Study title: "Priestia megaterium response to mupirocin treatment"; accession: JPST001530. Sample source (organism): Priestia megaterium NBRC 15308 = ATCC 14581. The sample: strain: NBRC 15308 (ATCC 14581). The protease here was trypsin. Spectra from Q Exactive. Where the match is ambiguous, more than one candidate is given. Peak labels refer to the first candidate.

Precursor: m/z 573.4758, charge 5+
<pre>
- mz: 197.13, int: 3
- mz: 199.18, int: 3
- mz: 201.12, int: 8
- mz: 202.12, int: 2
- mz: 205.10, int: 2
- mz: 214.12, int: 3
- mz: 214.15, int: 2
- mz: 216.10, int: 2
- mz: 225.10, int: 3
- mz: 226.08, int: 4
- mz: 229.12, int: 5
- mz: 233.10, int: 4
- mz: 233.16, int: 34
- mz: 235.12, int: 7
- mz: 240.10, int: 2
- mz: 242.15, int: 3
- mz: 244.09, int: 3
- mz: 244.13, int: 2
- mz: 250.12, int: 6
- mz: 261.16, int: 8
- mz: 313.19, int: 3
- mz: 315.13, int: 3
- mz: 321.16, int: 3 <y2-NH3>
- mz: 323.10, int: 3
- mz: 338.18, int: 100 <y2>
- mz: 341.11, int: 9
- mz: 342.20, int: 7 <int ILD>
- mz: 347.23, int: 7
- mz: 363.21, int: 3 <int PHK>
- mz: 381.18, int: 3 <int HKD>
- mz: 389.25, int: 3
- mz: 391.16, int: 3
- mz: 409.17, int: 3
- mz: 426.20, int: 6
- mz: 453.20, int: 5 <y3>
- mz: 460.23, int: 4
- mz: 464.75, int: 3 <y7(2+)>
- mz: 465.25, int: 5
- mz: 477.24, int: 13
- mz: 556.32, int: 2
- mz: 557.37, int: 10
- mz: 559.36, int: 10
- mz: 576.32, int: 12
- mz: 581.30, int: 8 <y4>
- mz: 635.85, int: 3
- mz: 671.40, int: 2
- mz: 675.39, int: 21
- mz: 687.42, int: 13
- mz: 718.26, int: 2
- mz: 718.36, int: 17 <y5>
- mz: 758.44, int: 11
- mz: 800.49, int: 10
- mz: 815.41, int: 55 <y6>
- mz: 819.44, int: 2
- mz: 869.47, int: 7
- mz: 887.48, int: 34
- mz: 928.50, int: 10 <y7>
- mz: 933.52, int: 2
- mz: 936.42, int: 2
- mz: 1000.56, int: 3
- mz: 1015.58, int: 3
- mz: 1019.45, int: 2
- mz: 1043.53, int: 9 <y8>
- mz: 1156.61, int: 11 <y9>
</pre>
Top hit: GMMTTVHSYTNDQQILDLPHKDYR
Match confidence: 90%
PTMs: none
Mass error: -0.1 ppm
Matched intensity: 42%
Backbone bonds with an ion: 8 of 23
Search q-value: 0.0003
Source protein: Glyceraldehyde-3-phosphate dehydrogenase (gap, A0AAX6BS42)
Residues: 173-196
Species: Priestia megaterium
Measured neutral mass: 2862.343 Da
Order taken from the database: G1-I15, Y23-R24
Another precursor seems to contribute: FLESNPISIK (2+, m/z 574.32): 261.16 b2; 347.23 y3; 557.37 y5; 671.40 y6; 758.44 y7; 887.48 y8; 1000.56 y9